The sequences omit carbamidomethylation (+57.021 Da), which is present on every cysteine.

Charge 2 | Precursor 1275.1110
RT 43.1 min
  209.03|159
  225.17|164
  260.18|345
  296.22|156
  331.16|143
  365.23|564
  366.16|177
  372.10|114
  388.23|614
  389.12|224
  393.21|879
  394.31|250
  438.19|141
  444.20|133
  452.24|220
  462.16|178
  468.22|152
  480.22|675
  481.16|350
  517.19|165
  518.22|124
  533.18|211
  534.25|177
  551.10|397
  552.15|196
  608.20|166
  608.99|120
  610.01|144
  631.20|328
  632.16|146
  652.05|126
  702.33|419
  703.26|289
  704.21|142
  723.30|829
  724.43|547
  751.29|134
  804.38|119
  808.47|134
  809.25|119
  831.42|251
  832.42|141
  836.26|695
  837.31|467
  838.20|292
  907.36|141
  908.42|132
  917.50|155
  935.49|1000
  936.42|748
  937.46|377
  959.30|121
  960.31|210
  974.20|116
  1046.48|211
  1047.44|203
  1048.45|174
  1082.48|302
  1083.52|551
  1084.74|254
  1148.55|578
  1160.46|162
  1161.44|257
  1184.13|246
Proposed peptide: LAAHSAGDLVFFCNSGAEANEGAIK (99%)
Modifications: only the fixed ones
Calculated monoisotopic mass: 2548.2016 Da
Matched intensity: 58%
Bonds covered: 17 of 24
Protein match: Acetylornithine aminotransferase (argD, P36839)
Protein's organism: Bacillus subtilis
Residues the ladder does not order: L1-H4, A6-G7, F12-C13, G16-A17, I24-K25
Peak labels: y2 at 260.18, y3 at 331.16, a4 at 365.23, y4 at 388.23, y4 13C at 389.12, b4 at 393.21, b4 13C at 394.31, a5 at 452.24, b5-H2O at 462.16, b5 at 480.22, y5 at 517.19, b6-H2O at 533.18, b7 at 608.20, y6 at 631.20, y6 13C at 632.16, y7 at 702.33, b8 at 723.30, y8 at 831.42, y8 13C at 832.42, b9 at 836.26, b9 13C at 837.31, a10 at 907.36, b10-H2O at 917.50, b10 at 935.49, b10 13C at 936.42, y10 at 959.30, y11 at 1046.48, b11 at 1082.48, y12 at 1160.46

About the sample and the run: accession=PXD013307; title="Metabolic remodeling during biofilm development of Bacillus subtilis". Derived from Bacillus subtilis subsp. subtilis NCIB 3610 = ATCC 6051 = DSM 10. Experimental condition: strain: NCIB 3610; material: pellicle biofilm cells; time: 28 h. Digestion of the proteins employed trypsin. Fragmentation | HCD. MS2 resolution: low (0.5 m/z tolerance).